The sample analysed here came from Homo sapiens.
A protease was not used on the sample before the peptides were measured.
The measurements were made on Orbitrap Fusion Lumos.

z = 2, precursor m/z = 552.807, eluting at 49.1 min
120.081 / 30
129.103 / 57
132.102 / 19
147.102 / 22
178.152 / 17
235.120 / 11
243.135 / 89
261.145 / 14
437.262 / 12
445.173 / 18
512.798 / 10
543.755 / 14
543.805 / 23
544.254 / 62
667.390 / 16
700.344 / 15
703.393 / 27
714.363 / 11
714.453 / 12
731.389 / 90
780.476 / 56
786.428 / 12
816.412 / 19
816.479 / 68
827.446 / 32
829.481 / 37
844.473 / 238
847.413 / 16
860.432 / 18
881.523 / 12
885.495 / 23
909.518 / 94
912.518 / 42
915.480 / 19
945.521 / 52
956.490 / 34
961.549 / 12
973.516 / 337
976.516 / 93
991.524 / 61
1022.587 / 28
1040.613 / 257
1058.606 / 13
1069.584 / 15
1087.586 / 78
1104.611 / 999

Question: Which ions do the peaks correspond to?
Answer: 132.102 -> y1 +L, 261.145 -> y2 +E, 714.453 -> y6, 829.481 -> y7 +D, 976.516 -> y8 +M(ox), 731.389 -> b6, 844.473 -> b7 +L, 973.516 -> b8 +E, 243.135 -> y2-H2O, 912.518 -> y8-CH4SO, 667.390 -> b6-CH4SO, 714.363 -> b6-NH3, 780.476 -> b7-CH4SO, 827.446 -> b7-NH3, 909.518 -> b8-CH4SO, 956.490 -> b8-NH3, 703.393 -> a6, 816.479 -> a7, 945.521 -> a8, 543.805 -> p-H2O++, 1104.611 -> p

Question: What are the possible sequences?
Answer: KM(ox)DRALLEL
Confidence: firm